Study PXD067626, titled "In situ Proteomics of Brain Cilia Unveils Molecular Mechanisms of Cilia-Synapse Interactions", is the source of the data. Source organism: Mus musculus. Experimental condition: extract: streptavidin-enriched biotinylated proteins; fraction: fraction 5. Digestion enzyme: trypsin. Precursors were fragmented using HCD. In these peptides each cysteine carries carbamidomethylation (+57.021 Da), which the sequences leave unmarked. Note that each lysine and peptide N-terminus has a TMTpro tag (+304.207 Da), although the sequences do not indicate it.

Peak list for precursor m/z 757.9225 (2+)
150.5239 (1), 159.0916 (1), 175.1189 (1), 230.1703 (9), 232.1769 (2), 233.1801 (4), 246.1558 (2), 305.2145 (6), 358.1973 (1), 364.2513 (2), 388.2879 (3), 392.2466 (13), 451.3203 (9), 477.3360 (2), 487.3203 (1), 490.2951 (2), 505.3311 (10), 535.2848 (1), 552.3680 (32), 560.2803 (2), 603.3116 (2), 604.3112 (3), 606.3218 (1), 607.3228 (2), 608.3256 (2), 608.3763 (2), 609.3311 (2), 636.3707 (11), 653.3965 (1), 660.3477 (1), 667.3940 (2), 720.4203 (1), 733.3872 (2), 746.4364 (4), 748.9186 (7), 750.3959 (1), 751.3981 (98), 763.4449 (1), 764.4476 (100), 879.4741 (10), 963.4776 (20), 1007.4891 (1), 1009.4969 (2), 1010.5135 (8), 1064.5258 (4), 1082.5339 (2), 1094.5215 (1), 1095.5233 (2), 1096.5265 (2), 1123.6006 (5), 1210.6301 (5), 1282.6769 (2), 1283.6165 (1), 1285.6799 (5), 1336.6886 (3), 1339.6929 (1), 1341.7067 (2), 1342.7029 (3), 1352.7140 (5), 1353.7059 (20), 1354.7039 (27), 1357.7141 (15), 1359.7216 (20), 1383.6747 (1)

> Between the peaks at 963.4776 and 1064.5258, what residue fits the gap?
The residue matching the gap of 101.0482 is threonine (T), residue mass 101.0477.

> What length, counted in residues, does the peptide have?
Peptide length = 8 residues.

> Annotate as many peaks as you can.
  764.4476 y4+
  751.3981 b4+
  552.3680 y2+
  963.4776 b6+
  392.2466 b1+
  636.3707 b3+
  505.3311 b2+
  879.4741 y5+
  451.3203 y1+
  1010.5135 y6+
  748.9186 precursor-H2O++
  305.2145 intact tag
  1123.6006 y7+
  746.4364 y4-H2O+
  1064.5258 b7+
  608.3763 a3+
  477.3360 a2+
  667.3940 y3+
  364.2513 a1+
  733.3872 b4-H2O+
  487.3203 b2-H2O+

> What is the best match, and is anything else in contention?
1. SLMDPDTK | very strong

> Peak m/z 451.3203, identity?
The m/z 451.3203 peak is y1+, meaning the last residue (K), charge 1+.

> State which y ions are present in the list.
y1, y2, y3, y4, y5, y6 and y7.

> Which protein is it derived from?
Actin-related protein 2/3 complex subunit 3 (Arpc3, Q9JM76), residues 7 to 14.

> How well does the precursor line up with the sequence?
Expected m/z 757.9226; deviation -0.2 ppm.